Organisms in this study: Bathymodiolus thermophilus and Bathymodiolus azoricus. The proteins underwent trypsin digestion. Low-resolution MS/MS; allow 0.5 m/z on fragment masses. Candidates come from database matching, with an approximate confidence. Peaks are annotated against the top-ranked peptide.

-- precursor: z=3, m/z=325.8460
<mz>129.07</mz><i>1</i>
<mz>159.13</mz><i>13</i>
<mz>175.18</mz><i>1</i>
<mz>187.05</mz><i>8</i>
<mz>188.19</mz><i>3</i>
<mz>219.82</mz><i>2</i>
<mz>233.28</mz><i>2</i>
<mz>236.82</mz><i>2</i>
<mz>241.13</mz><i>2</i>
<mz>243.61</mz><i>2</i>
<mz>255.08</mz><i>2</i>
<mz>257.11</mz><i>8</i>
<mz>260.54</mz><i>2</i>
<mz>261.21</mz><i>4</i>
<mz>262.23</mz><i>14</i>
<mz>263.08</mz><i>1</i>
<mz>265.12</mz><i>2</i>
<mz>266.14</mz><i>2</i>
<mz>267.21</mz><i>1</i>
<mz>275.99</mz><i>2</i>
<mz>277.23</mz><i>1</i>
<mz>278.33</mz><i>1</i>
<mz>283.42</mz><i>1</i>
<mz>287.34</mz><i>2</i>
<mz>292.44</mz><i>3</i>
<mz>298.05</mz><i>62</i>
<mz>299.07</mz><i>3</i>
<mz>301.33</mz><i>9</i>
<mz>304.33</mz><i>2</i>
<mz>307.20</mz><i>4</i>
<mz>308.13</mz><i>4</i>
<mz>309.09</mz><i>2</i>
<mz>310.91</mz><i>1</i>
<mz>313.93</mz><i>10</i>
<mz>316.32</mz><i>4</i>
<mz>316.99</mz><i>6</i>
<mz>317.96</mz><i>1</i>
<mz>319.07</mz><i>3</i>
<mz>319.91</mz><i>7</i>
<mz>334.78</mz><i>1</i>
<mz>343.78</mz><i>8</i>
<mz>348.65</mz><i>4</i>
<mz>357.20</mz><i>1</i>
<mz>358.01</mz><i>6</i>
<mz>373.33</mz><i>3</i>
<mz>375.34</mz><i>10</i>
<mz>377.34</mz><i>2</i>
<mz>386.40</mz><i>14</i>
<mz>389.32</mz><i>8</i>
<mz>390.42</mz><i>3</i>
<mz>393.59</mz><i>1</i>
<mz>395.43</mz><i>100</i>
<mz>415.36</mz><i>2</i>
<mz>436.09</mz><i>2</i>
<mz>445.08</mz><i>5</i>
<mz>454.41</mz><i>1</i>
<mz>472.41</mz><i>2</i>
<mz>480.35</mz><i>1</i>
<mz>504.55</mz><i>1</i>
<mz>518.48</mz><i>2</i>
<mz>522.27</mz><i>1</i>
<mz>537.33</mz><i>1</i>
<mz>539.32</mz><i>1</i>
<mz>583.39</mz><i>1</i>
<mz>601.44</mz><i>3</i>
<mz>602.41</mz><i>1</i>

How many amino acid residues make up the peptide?
The peptide is 8 residues long.

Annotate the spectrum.
262.23 y2 +SR
375.34 y3 +L
395.43 y6^2+ +REE
187.05 b2 +SV
601.44 b5 +REE
301.33 b5^2+
386.40 y6-H2O^2+
159.13 a2
602.41 b5 isotope

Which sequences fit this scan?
{"SVREELSR": "almost certain"}